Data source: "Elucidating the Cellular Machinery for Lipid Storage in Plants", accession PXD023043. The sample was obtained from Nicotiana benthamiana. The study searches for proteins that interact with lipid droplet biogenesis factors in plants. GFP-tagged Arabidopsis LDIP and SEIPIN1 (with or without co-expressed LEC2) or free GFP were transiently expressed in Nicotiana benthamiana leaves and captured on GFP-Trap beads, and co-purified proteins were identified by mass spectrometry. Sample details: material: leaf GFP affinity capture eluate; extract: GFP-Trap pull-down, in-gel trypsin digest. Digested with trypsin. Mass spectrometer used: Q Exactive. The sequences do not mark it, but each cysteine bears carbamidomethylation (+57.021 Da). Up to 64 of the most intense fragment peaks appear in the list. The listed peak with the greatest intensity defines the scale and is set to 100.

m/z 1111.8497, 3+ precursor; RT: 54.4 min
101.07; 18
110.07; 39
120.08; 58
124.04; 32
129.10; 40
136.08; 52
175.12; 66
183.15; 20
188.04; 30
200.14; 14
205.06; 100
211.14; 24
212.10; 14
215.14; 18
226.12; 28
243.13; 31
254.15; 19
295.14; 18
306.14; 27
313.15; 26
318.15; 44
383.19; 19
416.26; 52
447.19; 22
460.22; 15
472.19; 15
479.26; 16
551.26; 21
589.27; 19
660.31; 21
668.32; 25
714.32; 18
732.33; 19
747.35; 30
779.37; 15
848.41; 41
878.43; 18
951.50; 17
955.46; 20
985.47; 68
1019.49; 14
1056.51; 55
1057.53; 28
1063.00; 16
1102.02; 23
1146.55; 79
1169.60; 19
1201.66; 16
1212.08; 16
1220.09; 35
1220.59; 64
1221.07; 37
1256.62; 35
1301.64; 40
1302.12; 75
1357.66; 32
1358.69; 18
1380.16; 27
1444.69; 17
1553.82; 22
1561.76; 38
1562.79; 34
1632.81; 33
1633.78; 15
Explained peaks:
* 175.12 = y1+
* 416.26 = y3+
* 848.41 = y7+
* 985.47 = y8+
* 1056.51 = y9+
* 1169.60 = y10+
* 1256.62 = y11+
* 1357.66 = y12+
* 1561.76 = y14+
* 1632.81 = y15+
* 1146.55 = y21++
* 1220.09 = y22++
* 205.06 = b2+
* 318.15 = b3+
* 447.19 = b4+
* 732.33 = b7+
* 1102.02 = y20-H2O++
* 254.15 = b3-CH4SO+
* 383.19 = b4-CH4SO+
* 714.32 = b7-H2O+
* 215.14 = int LE-CO
* 243.13 = int LE
* 295.14 = int PSQ-H2O
* 306.14 = int GFT
* 313.15 = int PSQ
* 460.22 = int PSQF
* 101.07 = imm Q
* 110.07 = imm H
* 120.08 = imm F
* 136.08 = imm Y
* 1220.59 = y22++ 13C
Call: GM[+15.9949]LEEGVYFAPSQFEAGFTSLAHTSEDIQR [99%]
Mods: oxidation on M2
Chemical formula: C147H217N37O50S
Calculated monoisotopic mass: 3332.5296 Da
Precursor error: -0.7 ppm
Intensity explained: 60%
Backbone bonds with an ion: 16 of 29
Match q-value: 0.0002
Measured neutral mass: 3332.527 Da